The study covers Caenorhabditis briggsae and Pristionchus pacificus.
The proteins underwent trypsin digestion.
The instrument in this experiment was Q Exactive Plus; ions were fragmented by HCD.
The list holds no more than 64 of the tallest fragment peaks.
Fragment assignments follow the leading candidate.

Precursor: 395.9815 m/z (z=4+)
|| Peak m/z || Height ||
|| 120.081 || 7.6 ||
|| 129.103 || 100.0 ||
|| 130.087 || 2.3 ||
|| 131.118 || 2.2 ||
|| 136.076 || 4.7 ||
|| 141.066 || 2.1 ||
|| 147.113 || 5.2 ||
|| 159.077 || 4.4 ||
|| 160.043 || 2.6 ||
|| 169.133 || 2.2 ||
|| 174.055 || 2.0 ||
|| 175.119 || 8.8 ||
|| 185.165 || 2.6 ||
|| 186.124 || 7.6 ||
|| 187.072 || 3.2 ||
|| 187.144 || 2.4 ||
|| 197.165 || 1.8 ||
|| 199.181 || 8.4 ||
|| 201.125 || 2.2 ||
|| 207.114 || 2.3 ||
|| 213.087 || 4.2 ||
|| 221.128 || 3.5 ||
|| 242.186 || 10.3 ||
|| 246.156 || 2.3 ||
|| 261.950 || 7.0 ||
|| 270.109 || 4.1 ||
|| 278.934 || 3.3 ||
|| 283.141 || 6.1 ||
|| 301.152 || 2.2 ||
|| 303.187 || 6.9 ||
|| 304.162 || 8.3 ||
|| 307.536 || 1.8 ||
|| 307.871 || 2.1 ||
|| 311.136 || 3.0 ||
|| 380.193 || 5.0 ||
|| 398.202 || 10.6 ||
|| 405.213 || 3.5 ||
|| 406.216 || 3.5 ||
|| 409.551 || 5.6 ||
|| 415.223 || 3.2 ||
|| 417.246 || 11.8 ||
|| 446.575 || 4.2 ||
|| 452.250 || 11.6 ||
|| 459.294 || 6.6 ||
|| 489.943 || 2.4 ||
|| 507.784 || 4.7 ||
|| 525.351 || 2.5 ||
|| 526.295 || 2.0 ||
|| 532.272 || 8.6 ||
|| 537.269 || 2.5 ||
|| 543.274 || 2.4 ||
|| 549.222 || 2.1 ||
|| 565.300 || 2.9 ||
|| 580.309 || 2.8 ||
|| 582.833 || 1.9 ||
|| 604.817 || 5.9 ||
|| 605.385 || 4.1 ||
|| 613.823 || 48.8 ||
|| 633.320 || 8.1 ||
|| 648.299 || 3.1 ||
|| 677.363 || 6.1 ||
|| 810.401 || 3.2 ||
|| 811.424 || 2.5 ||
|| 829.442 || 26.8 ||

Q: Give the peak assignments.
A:
175.12 y1
304.16 y2
417.25 y3
532.27 y4
633.32 y5
829.44 y7
415.22 y7(2+)
507.78 y9(2+)
565.30 y10(2+)
613.82 y11(2+)
409.55 y11(3+)
452.25 y12(3+)
489.94 y13(3+)
582.83 b11(2+)
811.42 y7-18
406.22 y7-18(2+)
604.82 y11-18(2+)
169.13 b3-18(2+)
199.18 a2
270.11 int(PDG)
301.15 int(DGK)
398.20 int(KPDG)

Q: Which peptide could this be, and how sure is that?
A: IIKPDGKPVTDLER
How sure: near certain, 99%
Alternatives: nothing close

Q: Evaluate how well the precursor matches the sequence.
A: The calculated value is m/z 395.9806, and the resulting error is +2.2 ppm.

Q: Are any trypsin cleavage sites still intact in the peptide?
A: None were missed.